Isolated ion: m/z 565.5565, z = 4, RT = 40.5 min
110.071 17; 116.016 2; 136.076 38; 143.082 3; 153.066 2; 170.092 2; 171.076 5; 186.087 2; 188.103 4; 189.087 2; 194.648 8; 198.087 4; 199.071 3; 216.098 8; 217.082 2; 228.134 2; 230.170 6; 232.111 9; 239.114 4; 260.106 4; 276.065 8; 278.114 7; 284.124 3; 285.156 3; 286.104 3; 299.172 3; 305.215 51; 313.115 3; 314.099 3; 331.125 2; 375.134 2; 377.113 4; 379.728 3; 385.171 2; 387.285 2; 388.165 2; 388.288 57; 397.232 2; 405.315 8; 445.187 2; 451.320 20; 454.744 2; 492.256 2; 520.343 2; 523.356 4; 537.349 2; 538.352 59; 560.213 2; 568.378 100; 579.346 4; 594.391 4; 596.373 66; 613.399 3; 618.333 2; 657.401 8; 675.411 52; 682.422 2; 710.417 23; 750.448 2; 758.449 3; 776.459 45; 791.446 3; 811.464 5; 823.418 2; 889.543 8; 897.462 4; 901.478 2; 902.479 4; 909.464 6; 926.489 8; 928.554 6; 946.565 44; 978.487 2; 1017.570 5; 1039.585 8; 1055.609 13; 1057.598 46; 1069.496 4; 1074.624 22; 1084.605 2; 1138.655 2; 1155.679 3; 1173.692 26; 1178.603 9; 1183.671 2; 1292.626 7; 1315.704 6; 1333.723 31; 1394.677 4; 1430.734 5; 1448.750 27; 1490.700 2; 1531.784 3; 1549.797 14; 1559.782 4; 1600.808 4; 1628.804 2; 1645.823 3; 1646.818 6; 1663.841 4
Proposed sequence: [+304.2071]-KYNTDC[+57.0215]VQGLTHSK[+304.2071] - confident, 99%
Elemental formula: C85[13C]14H161N23[15N]4O30S; Theoretical neutral mass: 2258.1974 Da; Mass error: -0.2 ppm; Bonds covered: 12 of 13; Organism: Rattus norvegicus; Measured neutral mass: 2258.197 Da; Residues whose order the peaks leave open: K1-Y2
Identified fragments: {"451.320": "y_1 +K[+304.2071]", "538.352": "y_2 +S", "675.411": "y_3 +H", "776.459": "y_4 +T", "889.543": "y_5 +L", "946.565": "y_6 +G", "1074.624": "y_7 +Q", "1173.692": "y_8 +V", "1333.723": "y_9 +C[+57.0215]", "1448.750": "y_10 +D", "1549.797": "y_11 +T", "1663.841": "y_12 +N", "596.373": "b_2 +[+304.2071]-KY", "710.417": "b_3 +N", "811.464": "b_4 +T", "926.489": "b_5 +D", "520.343": "y_2-18", "657.401": "y_3-18", "758.449": "y_4-18", "379.728": "y_4-18^2+", "928.554": "y_6-18", "1057.598": "y_7-17", "1155.679": "y_8-18", "1315.704": "y_9-18", "1430.734": "y_10-18", "1531.784": "y_11-18", "1645.823": "y_12-18", "1646.818": "y_12-17", "823.418": "y_12-18^2+", "579.346": "b_2-17", "397.232": "b_4-18^2+", "909.464": "b_5-17", "454.744": "b_5-18^2+", "1069.496": "b_6-17", "405.315": "a_1", "568.378": "a_2", "682.422": "a_3", "186.087": "int(QG)", "188.103": "int(NT-28)", "189.087": "int(TD-28)", "198.087": "int(NT-18)", "199.071": "int(TD-18)", "216.098": "int(NT)", "217.082": "int(TD)", "228.134": "int(VQ)", "232.111": "int(C[+57.0215]V-28)", "239.114": "int(TH)", "260.106": "int(C[+57.0215]V)", "276.065": "int(DC[+57.0215])", "278.114": "int(YN)", "285.156": "int(VQG)", "299.172": "int(QGL)", "313.115": "int(NTD-18)", "331.125": "int(NTD)", "375.134": "int(DC[+57.0215]V)", "377.113": "int(TDC[+57.0215])", "388.165": "int(C[+57.0215]VQ)", "445.187": "int(C[+57.0215]VQG)", "110.071": "imm(H)", "136.076": "imm(Y)", "305.215": "tag ion"}

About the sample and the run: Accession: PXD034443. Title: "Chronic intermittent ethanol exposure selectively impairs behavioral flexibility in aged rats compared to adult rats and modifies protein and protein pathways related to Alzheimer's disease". In terms of species, the sample is from Rattus norvegicus. Experimental condition: material: hippocampus; time: young adult (8 weeks old at start); tmt mix: ethanol gavage and water gavage rats; fraction: 2. The proteins had been digested by trypsin. The peptides were measured on Q Exactive HF.